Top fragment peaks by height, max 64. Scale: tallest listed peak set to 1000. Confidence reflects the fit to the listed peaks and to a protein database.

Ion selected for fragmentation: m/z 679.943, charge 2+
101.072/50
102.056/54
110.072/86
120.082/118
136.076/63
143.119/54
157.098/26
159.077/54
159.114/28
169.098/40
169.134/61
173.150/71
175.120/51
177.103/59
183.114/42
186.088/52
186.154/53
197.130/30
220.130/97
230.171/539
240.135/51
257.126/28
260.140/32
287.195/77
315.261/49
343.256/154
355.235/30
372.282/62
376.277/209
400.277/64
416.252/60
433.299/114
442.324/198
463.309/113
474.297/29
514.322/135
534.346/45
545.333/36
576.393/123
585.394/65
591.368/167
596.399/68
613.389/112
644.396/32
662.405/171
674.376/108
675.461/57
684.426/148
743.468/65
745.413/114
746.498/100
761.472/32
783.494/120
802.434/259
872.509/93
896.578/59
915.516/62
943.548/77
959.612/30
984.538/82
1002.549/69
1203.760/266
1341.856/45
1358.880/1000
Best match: (tmt)-GLNVAVLSK(tmt)
ID confidence: very high, 99%
Theoretical neutral mass: 1357.8699 Da
Share of listed intensity explained: 45%
Protein: Succinate dehydrogenase flavoprotein subunit (sdhA, Q0K8F9)
Location: 35-43
Peptide ends: one end was not made by the enzyme
Assignments: 1358.880 is precursor, 230.171 is cleaved tag, 376.277 is y1, 684.426 is b5, 514.322 is b3, 576.393 is y3, 783.494 is b6, 463.309 is y2, 613.389 is b4, 746.498 is y5, 287.195 is b1, 585.394 is a4, 400.277 is b2, 372.282 is a2, 896.578 is b7, 675.461 is y4, 959.612 is y7

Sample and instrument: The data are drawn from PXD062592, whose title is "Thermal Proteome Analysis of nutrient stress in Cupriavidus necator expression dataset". The sample was taken from Cupriavidus necator H16. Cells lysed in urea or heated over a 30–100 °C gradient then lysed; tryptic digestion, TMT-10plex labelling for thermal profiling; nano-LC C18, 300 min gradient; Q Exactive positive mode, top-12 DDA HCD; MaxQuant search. Experimental condition: strain: H16; material: cells. Digestion: trypsin. The peptides were measured on Q Exactive. The peak lists were processed by MaxQuant, which moves fragments of known charge to their 1+ m/z.